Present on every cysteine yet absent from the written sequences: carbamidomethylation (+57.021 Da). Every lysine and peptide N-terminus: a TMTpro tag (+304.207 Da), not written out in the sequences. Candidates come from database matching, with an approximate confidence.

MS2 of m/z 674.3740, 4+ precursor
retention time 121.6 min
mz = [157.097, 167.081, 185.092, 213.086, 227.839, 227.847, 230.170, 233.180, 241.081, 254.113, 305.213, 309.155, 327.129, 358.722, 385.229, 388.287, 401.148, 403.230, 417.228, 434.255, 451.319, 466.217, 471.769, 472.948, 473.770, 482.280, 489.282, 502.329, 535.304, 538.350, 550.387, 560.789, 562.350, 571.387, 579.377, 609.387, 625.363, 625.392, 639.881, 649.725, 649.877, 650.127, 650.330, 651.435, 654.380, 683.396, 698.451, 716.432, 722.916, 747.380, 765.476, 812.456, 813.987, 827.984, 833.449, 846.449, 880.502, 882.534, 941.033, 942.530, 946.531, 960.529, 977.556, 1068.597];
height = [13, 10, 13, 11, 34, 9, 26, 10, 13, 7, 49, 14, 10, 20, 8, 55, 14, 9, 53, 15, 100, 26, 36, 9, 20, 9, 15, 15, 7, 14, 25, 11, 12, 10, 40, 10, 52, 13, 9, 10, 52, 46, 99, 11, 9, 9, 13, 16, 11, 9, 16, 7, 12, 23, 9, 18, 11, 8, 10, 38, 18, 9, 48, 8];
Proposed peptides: {"ETDPVKS[Phospho]PPLPEHQK": "high"}
Modifications: phosphorylation on S7 | Precursor error: +2.1 ppm | Explained intensity: 51% | Bonds covered: 11 of 14 | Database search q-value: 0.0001 | Source protein: Chromosome alignment-maintaining phosphoprotein 1 (CHAMP1, Q96JM3) | Taxon: Homo sapiens
Annotation: 451.319 (y1+), 650.330 (b3+), 625.363 (y8++), 649.877 (precursor-H3PO4++++), 305.213 (cleaved tag), 650.127 (precursor-H3PO4++++ isotope), 579.377 (y2+), 942.530 (y5+), 471.769 (y5++), 827.984 (b10-H3PO4++), 358.722 (y3++), 846.449 (b5+), 716.432 (y3+), 434.255 (b1+), 185.092 (internal DP-CO), 562.350 (y2-NH3+), 213.086 (internal DP), 722.916 (b8-H3PO4++), 941.033 (b12-H3PO4++), 747.380 (b4+), 639.881 (b6++), 535.304 (b2+)

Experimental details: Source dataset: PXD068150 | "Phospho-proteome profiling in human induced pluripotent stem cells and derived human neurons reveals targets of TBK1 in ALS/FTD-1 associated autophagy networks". Species: Homo sapiens. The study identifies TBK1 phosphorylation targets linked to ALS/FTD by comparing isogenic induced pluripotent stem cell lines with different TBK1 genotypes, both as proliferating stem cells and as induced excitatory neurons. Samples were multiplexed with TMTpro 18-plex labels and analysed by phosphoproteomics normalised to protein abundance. Experimental condition: method: TMTpro 18-plex, Orbitrap HCD MS2. Protease used: trypsin. Fragmentation type: HCD.